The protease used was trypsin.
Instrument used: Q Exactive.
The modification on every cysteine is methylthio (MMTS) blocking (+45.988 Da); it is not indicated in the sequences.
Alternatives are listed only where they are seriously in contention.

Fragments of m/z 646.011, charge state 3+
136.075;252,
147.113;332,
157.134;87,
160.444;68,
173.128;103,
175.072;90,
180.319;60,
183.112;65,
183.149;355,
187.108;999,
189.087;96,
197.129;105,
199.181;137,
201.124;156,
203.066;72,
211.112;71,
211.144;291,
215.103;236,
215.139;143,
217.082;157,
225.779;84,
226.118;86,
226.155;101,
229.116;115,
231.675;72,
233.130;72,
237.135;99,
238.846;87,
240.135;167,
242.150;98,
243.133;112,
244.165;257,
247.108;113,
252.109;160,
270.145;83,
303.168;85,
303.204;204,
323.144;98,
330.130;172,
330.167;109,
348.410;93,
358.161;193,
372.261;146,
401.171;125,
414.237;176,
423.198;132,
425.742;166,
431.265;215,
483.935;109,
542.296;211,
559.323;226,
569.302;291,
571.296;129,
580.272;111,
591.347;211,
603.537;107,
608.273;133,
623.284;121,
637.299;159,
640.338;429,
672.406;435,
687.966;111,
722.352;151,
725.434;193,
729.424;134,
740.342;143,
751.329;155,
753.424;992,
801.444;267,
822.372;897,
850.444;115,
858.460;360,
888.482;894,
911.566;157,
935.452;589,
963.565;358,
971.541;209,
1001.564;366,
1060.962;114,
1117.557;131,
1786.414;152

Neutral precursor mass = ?
(m/z − 1.00728) × 3 = 1935.011 Da.

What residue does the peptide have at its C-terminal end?
Lysine, written K.

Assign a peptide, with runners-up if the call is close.
DVDAVHNALLSEIQQGVK (prob. 99%)

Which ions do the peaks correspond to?
- 187.108: a(2)
- 822.372: b(8)
- 888.482: y(8)
- 935.452: b(9)
- 672.406: y(6)
- 640.338: precursor-NH3+++
- 1001.564: y(9)
- 147.113: y(1)
- 801.444: y(7)
- 215.103: b(2)
- 559.323: y(5)
- 431.265: y(4)
- 542.296: y(5)-NH3
- 303.204: y(3)
- 414.237: y(4)-NH3
- 330.130: b(3)
- 252.109: int HN
- 637.299: b(6)
- 217.082: int SE
- 751.329: b(7)
- 215.139: int EI-CO
- 423.198: int DAVH
- 1117.557: b(11)-H2O
- 401.171: b(4)
- 243.133: int EI
- 330.167: int LSE
- 237.135: int VH
- 323.144: int HNA
- 242.150: int IQ
- 189.087: int SE-CO
Probably co-isolated: SLRPDALPLIEDLEKPK/3 at m/z 645.37, with b(2) 201.124, y(2) 244.165, y(3) 372.261, b(5) 569.302, b(7) 753.424, y(7) 858.460, b(9) 963.565, y(8) 971.541